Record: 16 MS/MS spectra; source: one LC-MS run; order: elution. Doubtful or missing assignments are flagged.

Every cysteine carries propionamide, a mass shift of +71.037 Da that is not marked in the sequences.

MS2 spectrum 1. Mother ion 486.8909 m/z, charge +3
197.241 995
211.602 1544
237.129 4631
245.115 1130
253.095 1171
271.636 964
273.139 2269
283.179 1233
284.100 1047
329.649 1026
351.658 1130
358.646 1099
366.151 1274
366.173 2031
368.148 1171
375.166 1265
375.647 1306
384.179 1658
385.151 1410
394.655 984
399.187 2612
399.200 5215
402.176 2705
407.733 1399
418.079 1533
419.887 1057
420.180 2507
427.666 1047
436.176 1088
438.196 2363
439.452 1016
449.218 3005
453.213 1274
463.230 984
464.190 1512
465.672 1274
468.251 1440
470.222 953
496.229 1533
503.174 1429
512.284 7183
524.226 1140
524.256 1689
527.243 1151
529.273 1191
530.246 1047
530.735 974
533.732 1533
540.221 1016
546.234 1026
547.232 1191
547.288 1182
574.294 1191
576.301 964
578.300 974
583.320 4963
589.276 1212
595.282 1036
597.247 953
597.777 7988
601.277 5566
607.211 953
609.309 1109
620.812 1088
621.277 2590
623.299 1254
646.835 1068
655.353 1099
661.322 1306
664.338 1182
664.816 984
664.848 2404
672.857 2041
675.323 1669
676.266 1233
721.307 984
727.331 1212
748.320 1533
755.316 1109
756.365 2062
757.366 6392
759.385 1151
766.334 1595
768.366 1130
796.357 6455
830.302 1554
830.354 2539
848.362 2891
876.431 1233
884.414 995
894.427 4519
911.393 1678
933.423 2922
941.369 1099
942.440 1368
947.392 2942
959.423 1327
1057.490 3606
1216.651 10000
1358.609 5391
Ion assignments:
- 399.20: y3
- 512.28: y4
- 583.32: y5
- 757.37: y6
- 894.43: y7
- 1057.49: y8
- 597.78: y9^2
- 402.18: b3
- 351.66: b5^2
- 947.39: b7
- 530.74: b8^2
- 245.12: y2-17
- 547.23: b4-18
- 464.19: YHY internal
Assignment: TYHYHCALHDK [secure, 99%]

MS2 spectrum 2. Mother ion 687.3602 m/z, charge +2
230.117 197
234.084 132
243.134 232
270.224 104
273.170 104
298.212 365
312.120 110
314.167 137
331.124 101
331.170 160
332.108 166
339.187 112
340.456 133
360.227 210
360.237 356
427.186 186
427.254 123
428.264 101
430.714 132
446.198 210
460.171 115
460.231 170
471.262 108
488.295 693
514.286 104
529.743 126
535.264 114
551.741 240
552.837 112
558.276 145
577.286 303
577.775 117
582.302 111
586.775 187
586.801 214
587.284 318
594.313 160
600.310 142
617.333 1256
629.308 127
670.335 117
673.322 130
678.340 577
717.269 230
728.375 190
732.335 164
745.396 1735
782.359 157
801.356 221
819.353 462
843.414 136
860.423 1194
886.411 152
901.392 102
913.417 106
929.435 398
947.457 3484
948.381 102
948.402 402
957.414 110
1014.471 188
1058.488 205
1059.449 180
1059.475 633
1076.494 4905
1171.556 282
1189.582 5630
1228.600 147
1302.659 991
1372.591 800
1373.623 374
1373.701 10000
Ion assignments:
- 360.24: y3
- 488.30: y4
- 617.33: y5
- 745.40: y6
- 860.42: y7
- 430.71: y7^2
- 947.46: y8
- 1076.49: y9
- 1189.58: y10
- 1302.66: y11
- 298.21: b3
- 427.25: b4
- 514.29: b5
- 629.31: b6
- 886.41: b8
- 1014.47: b9
- 471.26: y4-17
- 600.31: y5-17
- 728.38: y6-17
- 929.44: y8-18
- 1058.49: y9-18
- 1059.48: y9-17
- 529.74: y9-18^2
- 1171.56: y10-18
- 586.78: y10-17^2
- 678.34: p-18^2
- 1373.70: p
- 243.13: IE internal
- 331.12: SDQ internal
- 332.11: ESD internal
Assignment: AIIESDQEQGRK [secure, 99%]

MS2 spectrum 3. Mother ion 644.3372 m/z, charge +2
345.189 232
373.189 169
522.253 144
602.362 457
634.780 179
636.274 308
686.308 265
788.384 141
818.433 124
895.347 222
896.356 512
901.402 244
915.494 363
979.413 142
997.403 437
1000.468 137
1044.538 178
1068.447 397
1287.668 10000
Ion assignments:
- 602.36: y5
- 818.43: y7
- 915.49: y8
- 1044.54: y9
- 373.19: b3
- 686.31: b6
- 901.40: b8
- 1000.47: b9
- 345.19: a3
- 1287.67: p
Assignment: SREPTDTNVLR [probable, 90%]

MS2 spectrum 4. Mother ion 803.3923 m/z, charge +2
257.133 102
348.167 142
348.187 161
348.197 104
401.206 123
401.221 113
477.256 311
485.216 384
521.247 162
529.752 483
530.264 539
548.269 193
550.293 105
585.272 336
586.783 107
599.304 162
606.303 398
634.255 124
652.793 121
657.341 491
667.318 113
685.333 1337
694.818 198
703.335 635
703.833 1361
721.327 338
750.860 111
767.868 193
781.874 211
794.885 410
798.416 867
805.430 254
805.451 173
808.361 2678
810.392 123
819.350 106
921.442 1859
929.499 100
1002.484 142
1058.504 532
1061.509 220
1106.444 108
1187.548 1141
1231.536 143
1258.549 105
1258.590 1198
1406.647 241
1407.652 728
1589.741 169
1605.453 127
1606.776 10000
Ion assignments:
- 477.26: y3
- 606.30: y4
- 721.33: y5
- 808.36: y6
- 921.44: y7
- 1058.50: y8
- 529.75: y8^2
- 1187.55: y9
- 1258.59: y10
- 703.34: y11^2
- 348.19: b3
- 548.27: b5
- 685.33: b6
- 798.42: b7
- 521.25: y8-17^2
- 585.27: y9-18^2
- 694.82: y11-17^2
- 401.22: b4-18
- 530.26: b5-18
- 667.32: b6-18
- 794.89: p-17^2
- 485.22: FAEH internal
Assignment: TVFAEHISDECKR [secure, 99%]

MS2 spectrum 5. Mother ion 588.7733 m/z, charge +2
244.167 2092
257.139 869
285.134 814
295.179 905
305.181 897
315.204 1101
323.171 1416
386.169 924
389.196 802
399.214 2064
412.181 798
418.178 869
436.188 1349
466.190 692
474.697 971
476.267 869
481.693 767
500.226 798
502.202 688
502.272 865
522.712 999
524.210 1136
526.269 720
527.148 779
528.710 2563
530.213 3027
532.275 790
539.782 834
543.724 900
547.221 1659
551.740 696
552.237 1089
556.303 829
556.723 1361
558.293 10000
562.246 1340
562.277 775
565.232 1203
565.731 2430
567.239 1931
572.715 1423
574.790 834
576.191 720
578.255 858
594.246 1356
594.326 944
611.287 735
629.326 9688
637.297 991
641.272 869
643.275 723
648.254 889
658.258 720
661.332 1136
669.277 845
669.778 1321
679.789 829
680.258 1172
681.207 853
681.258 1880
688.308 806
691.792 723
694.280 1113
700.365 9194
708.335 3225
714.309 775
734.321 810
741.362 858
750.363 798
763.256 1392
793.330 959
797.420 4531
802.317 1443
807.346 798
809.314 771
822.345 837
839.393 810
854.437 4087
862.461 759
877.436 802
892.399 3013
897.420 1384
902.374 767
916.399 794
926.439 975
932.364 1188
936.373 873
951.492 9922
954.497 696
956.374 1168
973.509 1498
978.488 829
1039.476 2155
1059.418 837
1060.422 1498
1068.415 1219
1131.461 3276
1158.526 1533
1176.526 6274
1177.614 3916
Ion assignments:
- 436.19: y3
- 565.23: y4
- 680.26: y5
- 793.33: y6
- 892.40: y7
- 1039.48: y8
- 285.13: b2
- 741.36: b6
- 418.18: y3-18
- 547.22: y4-18
- 257.14: a2
Assignment: HFVLDECDK [probable, 90%]

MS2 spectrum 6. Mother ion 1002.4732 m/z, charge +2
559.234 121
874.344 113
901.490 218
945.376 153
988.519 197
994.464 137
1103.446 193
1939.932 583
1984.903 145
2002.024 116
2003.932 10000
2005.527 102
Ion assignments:
- 901.49: y7
- 988.52: y8
- 559.23: b5
- 874.34: b8
- 945.38: b9
- 1103.45: b11
- 2003.93: p
Assignment: GKEDEGEEAASPM[Oxidation]LQIQR [probable, 90%]

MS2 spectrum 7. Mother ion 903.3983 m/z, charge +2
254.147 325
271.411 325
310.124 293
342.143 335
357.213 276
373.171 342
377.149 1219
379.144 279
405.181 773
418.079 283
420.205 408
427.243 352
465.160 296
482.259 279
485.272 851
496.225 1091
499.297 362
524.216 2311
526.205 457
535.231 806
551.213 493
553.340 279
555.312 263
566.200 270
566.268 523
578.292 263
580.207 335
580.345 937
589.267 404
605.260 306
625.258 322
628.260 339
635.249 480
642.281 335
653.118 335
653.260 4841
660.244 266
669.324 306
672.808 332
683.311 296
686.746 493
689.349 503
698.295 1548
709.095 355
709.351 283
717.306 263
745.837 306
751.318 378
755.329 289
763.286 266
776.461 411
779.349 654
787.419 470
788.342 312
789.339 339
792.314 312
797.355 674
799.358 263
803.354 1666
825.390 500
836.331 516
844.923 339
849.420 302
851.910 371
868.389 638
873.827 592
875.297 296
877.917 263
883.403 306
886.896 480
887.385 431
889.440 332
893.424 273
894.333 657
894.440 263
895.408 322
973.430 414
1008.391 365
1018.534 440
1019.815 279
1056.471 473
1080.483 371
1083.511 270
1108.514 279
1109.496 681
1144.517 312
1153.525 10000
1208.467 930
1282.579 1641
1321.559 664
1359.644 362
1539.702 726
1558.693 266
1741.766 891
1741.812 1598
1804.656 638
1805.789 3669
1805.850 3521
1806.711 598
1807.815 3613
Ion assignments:
- 420.21: y3
- 535.23: y4
- 698.30: y5
- 797.36: y6
- 868.39: y7
- 1056.47: y9
- 1153.53: y10
- 1282.58: y11
- 779.35: y13^2
- 377.15: b3
- 524.22: b4
- 653.26: b5
- 1108.51: b10
- 1539.70: y13-18
- 635.25: b5-18
- 496.23: a4
- 1805.79: p
Assignment: TM[Oxidation]QFEPSTAVYDACR [secure, 99%]

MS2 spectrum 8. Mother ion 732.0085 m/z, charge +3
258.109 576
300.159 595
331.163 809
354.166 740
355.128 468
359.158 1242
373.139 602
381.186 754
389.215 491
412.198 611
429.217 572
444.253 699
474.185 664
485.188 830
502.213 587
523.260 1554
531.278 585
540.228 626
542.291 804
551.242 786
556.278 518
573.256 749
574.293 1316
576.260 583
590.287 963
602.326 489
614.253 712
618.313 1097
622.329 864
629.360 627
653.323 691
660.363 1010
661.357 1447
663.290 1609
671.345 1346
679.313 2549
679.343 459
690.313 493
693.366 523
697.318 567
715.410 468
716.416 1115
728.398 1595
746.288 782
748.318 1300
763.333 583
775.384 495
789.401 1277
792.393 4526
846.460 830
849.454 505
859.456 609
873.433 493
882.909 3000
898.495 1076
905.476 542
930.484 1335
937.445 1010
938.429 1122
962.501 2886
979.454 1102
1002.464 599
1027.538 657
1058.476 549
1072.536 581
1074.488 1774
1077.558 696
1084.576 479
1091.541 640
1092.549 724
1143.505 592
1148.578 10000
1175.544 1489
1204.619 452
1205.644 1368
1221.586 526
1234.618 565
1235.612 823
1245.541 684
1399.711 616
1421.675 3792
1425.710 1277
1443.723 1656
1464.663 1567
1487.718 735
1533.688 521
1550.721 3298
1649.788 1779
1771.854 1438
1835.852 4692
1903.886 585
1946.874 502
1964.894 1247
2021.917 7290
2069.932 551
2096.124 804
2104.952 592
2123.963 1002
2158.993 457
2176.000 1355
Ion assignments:
- 381.19: y3
- 523.26: y5
- 622.33: y6
- 693.37: y7
- 937.45: y9
- 1074.49: y10
- 1175.54: y11
- 1421.68: y13
- 1550.72: y14
- 1649.79: y15
- 882.91: y16^2
- 1835.85: y17
- 1964.89: y18
- 2021.92: y19
- 359.16: b4
- 629.36: y7-64
- 873.43: y9-64
- 1533.69: y14-17
- 1771.85: y17-64
- 1946.87: y18-18
- 1002.46: y19-18^2
- 2104.95: y20-18
- 331.16: a4
- 258.11: GEA internal
- 373.14: GEAD internal
Assignment: ATGEADVEFVTHEDAVAAM[Oxidation]SK [secure, 99%]
Likely co-fragmented peptide: EELEGLIQEQM[Oxidation]K (2+), giving y5 679.31, y6 792.39, y7 905.48, y8 962.50, y9 1091.54

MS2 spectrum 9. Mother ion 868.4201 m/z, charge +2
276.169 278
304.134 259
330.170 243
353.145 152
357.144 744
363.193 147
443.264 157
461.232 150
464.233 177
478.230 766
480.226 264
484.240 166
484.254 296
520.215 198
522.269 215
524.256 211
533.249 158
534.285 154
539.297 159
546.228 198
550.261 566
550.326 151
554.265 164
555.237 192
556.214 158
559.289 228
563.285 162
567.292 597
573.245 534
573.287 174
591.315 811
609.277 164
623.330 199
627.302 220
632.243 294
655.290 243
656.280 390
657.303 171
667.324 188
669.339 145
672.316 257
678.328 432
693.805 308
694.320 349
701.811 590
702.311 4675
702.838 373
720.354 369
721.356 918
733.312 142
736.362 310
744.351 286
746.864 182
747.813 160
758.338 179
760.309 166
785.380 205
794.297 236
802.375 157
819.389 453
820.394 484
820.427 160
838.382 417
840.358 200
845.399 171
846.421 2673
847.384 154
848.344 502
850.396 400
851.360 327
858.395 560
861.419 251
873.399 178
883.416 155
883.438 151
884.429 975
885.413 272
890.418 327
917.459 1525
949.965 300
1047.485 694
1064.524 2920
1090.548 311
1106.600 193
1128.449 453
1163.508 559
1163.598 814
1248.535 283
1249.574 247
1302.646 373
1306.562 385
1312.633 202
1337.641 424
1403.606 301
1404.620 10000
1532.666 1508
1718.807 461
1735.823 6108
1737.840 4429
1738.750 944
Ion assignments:
- 363.19: y3
- 464.23: y4
- 678.33: y6
- 846.42: y8
- 917.46: y9
- 1064.52: y10
- 1163.60: y11
- 1337.64: y12
- 573.25: b5
- 672.32: b6
- 819.39: b7
- 890.42: b8
- 1047.49: y10-17
- 524.26: y10-17^2
- 573.29: y11-18^2
- 555.24: b5-18
- 556.21: b5-17
- 655.29: b6-17
- 873.40: b8-17
- 1735.82: p
Assignment: LGNNCVFAPADVTSEK [secure, 99%]

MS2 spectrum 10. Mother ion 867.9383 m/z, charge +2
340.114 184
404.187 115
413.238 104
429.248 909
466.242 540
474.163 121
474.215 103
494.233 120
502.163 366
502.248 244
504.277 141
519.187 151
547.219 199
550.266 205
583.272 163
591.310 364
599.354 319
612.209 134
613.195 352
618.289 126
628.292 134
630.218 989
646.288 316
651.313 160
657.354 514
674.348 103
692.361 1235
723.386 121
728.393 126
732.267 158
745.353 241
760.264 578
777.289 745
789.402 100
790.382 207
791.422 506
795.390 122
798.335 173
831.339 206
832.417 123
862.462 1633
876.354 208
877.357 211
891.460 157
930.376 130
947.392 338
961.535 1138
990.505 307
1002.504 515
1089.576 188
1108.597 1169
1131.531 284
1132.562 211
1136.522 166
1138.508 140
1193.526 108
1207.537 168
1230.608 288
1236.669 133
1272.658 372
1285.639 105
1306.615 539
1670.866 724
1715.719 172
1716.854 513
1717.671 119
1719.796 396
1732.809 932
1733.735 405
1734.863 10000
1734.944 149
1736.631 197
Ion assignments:
- 429.25: y5
- 599.35: y7
- 990.51: y10
- 1089.58: y11
- 547.22: b4
- 646.29: b5
- 745.35: b6
- 1136.52: b9
- 1193.53: b10
- 1306.62: b11
- 618.29: a5
- 1734.86: p
Assignment: KDCEVVM[Oxidation]MIGLPGAGK [uncertain, 60%]; KDCEVVMM[Oxidation]IGLPGAGK [outside chance, 30%]

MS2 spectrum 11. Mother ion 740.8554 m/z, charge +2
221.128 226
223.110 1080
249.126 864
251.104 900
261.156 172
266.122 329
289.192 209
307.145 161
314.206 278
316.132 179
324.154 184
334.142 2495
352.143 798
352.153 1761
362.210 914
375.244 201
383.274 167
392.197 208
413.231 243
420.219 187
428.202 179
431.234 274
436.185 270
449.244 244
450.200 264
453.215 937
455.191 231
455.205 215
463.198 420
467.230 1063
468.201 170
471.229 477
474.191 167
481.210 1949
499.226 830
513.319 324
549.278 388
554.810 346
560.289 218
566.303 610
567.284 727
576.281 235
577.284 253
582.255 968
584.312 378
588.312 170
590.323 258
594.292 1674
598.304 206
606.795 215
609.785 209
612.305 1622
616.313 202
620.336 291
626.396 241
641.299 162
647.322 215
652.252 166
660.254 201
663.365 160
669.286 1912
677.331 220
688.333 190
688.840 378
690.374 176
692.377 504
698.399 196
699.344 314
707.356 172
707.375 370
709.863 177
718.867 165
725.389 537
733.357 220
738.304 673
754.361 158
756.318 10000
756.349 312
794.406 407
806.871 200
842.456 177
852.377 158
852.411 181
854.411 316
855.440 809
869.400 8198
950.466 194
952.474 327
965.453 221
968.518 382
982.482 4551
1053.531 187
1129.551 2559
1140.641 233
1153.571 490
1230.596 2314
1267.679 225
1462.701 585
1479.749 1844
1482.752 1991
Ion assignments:
- 467.23: y3
- 582.26: y4
- 669.29: y5
- 756.32: y6
- 869.40: y7
- 982.48: y8
- 1129.55: y9
- 1230.60: y10
- 251.10: b2
- 352.15: b3
- 499.23: b4
- 612.31: b5
- 725.39: b6
- 450.20: y3-17
- 652.25: y5-17
- 738.30: y6-18
- 852.38: y7-17
- 965.45: y8-17
- 606.80: y10-18^2
- 688.33: y11-18^2
- 334.14: b3-18
- 481.21: b4-18
- 594.29: b5-18
- 707.38: b6-18
- 794.41: b7-18
- 223.11: a2
- 324.15: a3
- 471.23: a4
- 584.31: a5
- 221.13: TF-28 internal
- 249.13: TF internal
- 314.21: LIS internal
- 362.21: TFL internal
Assignment: SYTFLISSDYER [secure, 99%]

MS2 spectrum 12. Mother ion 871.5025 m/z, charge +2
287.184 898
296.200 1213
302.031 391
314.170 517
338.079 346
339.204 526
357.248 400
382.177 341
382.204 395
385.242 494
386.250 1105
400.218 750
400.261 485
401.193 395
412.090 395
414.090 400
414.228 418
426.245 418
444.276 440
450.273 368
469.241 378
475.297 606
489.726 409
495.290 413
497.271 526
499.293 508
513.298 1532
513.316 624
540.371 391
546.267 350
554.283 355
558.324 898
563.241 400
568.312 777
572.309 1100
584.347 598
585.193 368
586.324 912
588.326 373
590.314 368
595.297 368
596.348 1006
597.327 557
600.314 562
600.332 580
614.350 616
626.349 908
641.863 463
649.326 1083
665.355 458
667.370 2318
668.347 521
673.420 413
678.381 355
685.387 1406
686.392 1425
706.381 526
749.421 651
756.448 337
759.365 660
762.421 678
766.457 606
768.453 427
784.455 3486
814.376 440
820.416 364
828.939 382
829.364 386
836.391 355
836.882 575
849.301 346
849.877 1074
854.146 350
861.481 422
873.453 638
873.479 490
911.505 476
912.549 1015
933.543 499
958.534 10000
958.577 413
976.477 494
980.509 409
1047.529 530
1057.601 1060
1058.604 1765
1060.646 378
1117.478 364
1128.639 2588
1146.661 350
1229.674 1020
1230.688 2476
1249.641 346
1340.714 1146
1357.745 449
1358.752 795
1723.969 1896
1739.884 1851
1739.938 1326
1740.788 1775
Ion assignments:
- 649.33: y6
- 762.42: y7
- 861.48: y8
- 958.53: y9
- 1057.60: y10
- 1128.64: y11
- 1229.67: y12
- 1357.75: y13
- 385.24: b4
- 513.30: b5
- 614.35: b6
- 685.39: b7
- 784.46: b8
- 400.26: y4-18
- 1340.71: y13-17
- 706.38: y14-17^2
- 296.20: b3-18
- 495.29: b5-18
- 596.35: b6-18
- 597.33: b6-17
- 667.37: b7-18
- 668.35: b7-17
- 766.46: b8-18
- 357.25: a4
- 400.22: QTAV internal
Assignment: VTLAQTAVPVLCGSALK [secure, 99%]

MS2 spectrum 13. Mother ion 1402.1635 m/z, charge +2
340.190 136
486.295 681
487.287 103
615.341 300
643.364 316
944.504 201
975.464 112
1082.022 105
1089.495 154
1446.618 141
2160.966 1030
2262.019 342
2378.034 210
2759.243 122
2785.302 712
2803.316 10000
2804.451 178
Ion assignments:
- 486.30: y4
- 615.34: y5
- 975.46: y7
- 1089.50: y8
- 1446.62: y11
- 2160.97: y18
- 2262.02: y19
- 643.36: b6
- 944.50: b9
- 2803.32: p
- 340.19: EPI internal
Assignment: LTVIDTPGFGDQINNENCWEPIEK [probable, 90%]

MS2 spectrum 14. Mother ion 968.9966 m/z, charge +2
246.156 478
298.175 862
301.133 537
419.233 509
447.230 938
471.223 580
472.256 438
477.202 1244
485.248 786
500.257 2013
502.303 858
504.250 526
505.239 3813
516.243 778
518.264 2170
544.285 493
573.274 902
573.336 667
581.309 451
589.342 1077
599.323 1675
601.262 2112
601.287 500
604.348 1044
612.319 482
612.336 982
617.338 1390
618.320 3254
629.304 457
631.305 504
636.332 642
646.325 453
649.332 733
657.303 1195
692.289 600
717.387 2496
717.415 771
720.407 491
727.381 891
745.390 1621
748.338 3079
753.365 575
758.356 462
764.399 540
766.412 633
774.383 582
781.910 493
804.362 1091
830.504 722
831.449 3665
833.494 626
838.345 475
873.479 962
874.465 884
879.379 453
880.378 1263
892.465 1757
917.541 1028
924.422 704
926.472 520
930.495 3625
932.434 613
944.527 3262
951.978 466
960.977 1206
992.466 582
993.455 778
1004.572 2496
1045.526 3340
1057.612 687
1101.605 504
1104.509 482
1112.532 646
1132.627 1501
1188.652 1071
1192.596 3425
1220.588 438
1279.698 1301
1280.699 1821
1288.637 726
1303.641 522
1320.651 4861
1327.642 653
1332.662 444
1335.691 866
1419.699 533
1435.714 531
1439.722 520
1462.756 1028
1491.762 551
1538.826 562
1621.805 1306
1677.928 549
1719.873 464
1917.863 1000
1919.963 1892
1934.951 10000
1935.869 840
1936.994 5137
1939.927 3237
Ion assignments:
- 246.16: y2
- 604.35: y6
- 717.42: y7
- 830.50: y8
- 917.54: y9
- 1004.57: y10
- 1132.63: y11
- 1279.70: y12
- 471.22: b5
- 657.30: b6
- 804.36: b7
- 932.43: b8
- 1332.66: b12
- 781.91: y15-17^2
- 629.30: a6
- 1280.70: y12 13C
Assignment: DQLGGWFQSSLLTSVAAR via the M+1 peak [probable, 90%]

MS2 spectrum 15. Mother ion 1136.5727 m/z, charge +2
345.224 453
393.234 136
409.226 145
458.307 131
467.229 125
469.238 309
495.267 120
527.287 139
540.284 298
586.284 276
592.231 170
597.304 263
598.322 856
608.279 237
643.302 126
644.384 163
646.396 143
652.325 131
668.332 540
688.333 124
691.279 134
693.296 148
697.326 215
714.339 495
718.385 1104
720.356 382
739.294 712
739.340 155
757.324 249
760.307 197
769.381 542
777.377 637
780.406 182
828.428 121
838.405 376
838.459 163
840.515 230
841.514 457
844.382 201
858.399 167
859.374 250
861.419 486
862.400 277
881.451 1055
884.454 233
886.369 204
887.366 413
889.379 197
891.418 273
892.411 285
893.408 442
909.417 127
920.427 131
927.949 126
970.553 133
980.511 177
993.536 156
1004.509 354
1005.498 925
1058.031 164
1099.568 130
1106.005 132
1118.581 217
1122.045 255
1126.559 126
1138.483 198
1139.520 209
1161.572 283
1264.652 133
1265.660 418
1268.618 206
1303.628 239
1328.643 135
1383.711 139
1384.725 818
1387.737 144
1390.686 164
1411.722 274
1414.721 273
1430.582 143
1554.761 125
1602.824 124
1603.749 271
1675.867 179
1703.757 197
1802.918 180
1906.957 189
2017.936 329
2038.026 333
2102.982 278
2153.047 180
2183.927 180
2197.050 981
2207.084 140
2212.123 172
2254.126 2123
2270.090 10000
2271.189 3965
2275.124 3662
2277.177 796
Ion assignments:
- 720.36: y6
- 777.38: y7
- 891.42: y8
- 1004.51: y9
- 1264.65: y11
- 1411.72: y12
- 586.28: b6
- 643.30: b7
- 714.34: b8
- 1268.62: b12
- 1099.57: y10-18
- 2038.03: y19-64
- 467.23: b5-18
- 844.38: b9-17
Assignment: AVANETGAFFFLINGPEIM[Oxidation]SK [probable, 90%]

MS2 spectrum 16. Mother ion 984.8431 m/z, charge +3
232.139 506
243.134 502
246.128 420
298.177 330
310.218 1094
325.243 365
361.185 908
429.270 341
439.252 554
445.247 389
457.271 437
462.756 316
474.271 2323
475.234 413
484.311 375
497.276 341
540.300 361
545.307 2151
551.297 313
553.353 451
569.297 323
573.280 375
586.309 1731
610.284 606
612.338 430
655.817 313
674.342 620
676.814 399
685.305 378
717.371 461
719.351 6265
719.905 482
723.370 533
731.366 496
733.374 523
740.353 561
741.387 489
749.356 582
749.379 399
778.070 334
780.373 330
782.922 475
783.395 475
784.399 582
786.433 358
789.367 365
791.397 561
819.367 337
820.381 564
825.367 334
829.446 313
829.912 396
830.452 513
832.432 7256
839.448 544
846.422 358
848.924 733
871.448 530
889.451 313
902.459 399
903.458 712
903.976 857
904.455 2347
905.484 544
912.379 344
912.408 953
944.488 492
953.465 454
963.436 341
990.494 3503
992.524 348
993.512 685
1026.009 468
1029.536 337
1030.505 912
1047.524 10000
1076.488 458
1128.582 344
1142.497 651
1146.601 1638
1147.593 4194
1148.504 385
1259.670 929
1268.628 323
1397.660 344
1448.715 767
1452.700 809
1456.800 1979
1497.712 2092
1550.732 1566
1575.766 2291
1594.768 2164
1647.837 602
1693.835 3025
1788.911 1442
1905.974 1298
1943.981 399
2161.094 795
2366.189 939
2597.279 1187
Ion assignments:
- 232.14: y2
- 361.19: y3
- 474.27: y4
- 545.31: y5
- 719.35: y6
- 832.43: y7
- 903.46: y8
- 990.49: y9
- 1047.52: y10
- 1146.60: y11
- 1259.67: y12
- 2597.28: y24
- 243.13: b2
- 457.27: b4
- 586.31: b5
- 733.37: b6
- 953.47: b8
- 1497.71: b13
- 749.36: b13^2
- 1594.77: b14
- 1693.84: b15
- 903.98: b16^2
- 1905.97: b17
- 1030.51: y10-17
- 1128.58: y11-18
- 439.25: b4-18
- 740.35: b13-18^2
- 789.37: b14-17^2
- 1788.91: b16-18
- 944.49: b17-18^2
- 429.27: a4
- 298.18: TPV internal
Assignment: ELLTEFGYKGEETPVIVGSALCALEGR [secure, 99%]

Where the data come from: Biological source: Homo sapiens. Conditions of this sample: material: cerebral cortex; clinical group: chronic traumatic encephalopathy; extract: sarkosyl-insoluble fraction. Digestion enzyme: trypsin. MS instrument: timsTOF Pro.